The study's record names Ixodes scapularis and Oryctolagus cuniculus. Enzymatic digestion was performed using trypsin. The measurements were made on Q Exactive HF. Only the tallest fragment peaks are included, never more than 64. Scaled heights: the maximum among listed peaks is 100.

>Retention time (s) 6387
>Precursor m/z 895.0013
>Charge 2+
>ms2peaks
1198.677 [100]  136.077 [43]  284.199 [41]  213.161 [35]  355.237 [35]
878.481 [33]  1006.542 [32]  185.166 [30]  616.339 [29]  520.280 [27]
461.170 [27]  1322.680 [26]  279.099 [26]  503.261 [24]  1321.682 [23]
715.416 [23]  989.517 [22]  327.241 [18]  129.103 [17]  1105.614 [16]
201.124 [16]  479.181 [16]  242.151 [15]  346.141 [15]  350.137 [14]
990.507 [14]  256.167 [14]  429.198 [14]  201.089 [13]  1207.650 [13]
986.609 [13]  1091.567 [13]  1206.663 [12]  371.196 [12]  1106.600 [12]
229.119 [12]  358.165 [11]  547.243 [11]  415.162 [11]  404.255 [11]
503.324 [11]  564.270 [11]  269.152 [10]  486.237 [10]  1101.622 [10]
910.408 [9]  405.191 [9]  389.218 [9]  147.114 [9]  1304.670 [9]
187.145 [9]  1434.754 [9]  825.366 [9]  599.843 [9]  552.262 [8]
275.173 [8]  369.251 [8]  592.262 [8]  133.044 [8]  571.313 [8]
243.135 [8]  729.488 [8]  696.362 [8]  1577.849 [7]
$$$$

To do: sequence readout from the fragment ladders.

The neutral mass calculated from the precursor m/z 895.0013 and charge 2+ is 1787.988 Da.

y-ion series, C-terminus onward, starting at 19.018 (water plus a proton):
y1 147.114: +128.096 = K
y 275.173: +128.059 = tentatively Q, or A + G, order unknown
y 389.218: +114.045 = N
y 503.261: +114.043 = N
y 616.339: +113.078 = L/I
y 715.416: +99.077 = V
y 878.481: +163.065 = Y
y 1006.542: +128.061 = Q
y 1105.614: +99.072 = V
y 1206.663: +101.049 = T
y 1321.682: +115.019 = D
y 1434.754: +113.072 = L/I
MH+ exceeds the last y ion by 354.24, corresponding to residues not identified by this step

b ladder (N-terminus first), start = proton (1.007):
b2 213.161: +212.154 = tentatively L/I + V, order unknown
b3 284.199: +71.038 = A
b4 355.237: +71.038 = A

Reading, N- to C-terminus: <gap 212.154>AALDTVQYVLNN<gap 128.059>K (unresolved stretches are given as masses). L stands for leucine or isoleucine, which have the same mass.

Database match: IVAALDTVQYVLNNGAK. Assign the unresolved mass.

The gap of 212.154 is IV, calculated 212.152.
The gap of 128.059 is GA, calculated 128.059.
The whole peptide comes to 1787.978 Da, against 1787.988 measured.

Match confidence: 0.99
Assigned peaks: 147.114 [y1], 275.173 [y3], 389.218 [y4], 503.261 [y5], 616.339 [y6], 715.416 [y7], 878.481 [y8], 1006.542 [y9], 1105.614 [y10], 1206.663 [y11], 1321.682 [y12], 1434.754 [y13], 213.161 [b2], 284.199 [b3], 355.237 [b4], 129.103 [y1-18], 201.124 [y2-17], 486.237 [y5-17], 989.517 [y9-17], 1304.670 [y12-17], 185.166 [a2], 327.241 [a4], 229.119 [int LD], 242.151 [int VAA], 256.167 [int AAL], 371.196 [int AALD], 136.077 [imm(Y)], 1322.680 [y12 isotope]
Probably co-isolated: EAYDLPDGAELIVGSIK [z=2] - 201.089 [b2], 404.255 [y4], 479.181 [b4], 503.324 [y5], 592.262 [b5], 729.488 [y7], 1101.622 [y11], 1198.677 [y12]